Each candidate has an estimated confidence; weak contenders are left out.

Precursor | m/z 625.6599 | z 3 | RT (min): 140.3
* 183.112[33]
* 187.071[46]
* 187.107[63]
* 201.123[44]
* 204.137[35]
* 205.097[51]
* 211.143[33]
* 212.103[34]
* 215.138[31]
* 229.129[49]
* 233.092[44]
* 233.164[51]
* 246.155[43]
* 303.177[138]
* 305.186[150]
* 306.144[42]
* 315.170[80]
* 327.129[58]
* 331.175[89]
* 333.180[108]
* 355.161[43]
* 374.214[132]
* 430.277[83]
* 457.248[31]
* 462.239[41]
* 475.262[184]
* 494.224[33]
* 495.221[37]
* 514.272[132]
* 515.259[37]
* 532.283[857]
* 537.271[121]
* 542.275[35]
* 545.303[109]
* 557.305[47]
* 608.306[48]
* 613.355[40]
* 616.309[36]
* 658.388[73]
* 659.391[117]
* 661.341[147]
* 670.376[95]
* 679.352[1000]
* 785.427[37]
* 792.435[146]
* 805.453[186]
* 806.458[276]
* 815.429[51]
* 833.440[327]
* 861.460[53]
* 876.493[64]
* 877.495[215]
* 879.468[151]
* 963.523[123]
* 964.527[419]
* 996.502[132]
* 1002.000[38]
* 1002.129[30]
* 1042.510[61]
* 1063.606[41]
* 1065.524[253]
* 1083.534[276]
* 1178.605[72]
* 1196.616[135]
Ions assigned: y2+ 246.155, y3+ 303.177, y4+ 374.214, y5+ 475.262, y6+ 532.283, y7+ 679.352, y8+ 792.435, y9+ 879.468, b5+ 613.355, b6+ 670.376, b7+ 833.440, b8+ 996.502, b9+ 1083.534, b9++ 542.275, b10+ 1196.616, y2-NH3+ 229.129, y5-H2O+ 457.248, y6-H2O+ 514.272, y6-NH3+ 515.259, y7-H2O+ 661.341, y7-H2O++ 331.175, y9-H2O+ 861.460, b7-H2O+ 815.429, b9-H2O+ 1065.524, b10-H2O+ 1178.605, SI-H2O internal 183.112, EG internal 187.071, SI internal 201.123, FG internal 205.097, FGT internal 306.144
Best hit: KLIEEGYYSIFGTAGAR
Estimated confidence: 99%
Modified residues: none
Precursor error: +0.2 ppm
Explained intensity: 62%
Taxon: Chlorobaculum tepidum
Residues whose order the peaks leave open: K1-E5, A16-R17

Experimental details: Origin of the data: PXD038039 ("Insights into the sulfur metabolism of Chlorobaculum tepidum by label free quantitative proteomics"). The sample was sourced from Chlorobaculum tepidum TLS. Conditions of this sample: material: whole cell lysate; time: 20 hours post incubation. The protein sample was treated with trypsin for digestion. The fragments were produced by HCD.